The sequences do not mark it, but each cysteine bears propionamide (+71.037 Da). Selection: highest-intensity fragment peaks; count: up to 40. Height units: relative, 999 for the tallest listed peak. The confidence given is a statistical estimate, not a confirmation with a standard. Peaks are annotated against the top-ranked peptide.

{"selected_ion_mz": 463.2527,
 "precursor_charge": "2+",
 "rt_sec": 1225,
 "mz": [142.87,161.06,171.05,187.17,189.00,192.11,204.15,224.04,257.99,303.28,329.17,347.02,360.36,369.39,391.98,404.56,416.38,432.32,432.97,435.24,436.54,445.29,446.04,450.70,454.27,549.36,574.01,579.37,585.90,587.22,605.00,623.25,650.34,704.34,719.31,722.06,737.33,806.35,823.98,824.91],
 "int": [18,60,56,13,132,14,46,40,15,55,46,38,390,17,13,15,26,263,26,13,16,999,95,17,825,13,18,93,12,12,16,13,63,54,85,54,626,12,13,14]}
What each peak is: y2 +GK at 204.15 | y3 +V at 303.28 | y4 +L at 416.38 | y5 +Y at 579.37 | y6 +A at 650.34 | y7 +S at 737.33 | b2 +TS at 189.00 | b4 +SA at 347.02 | y7-H2O at 719.31 | y7-H2O++ at 360.36 | b2-H2O at 171.05 | b4-H2O at 329.17 | b7-H2O at 704.34 | a2 at 161.06 | prec-H2O++ at 454.27
ID: TSSAYLVGK 99%
Modifications: none
Chemical formula: C41H68N10O14
Matched intensity: 60%
Protein: Uncharacterized protein (CPZ25_000625, A0A4P9C3F6)
Taxon: Eubacterium maltosivorans
Measured neutral mass: 924.491 Da

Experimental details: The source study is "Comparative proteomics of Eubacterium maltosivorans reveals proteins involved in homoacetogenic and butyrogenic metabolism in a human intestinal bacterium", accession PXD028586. Derived from Eubacterium maltosivorans. Recorded for this sample: material: cells; time: late exponential phase. Enzyme used for proteolysis: trypsin. Instrument: LTQ Orbitrap (fragmentation by CID). Fragment tolerance: 0.5 m/z.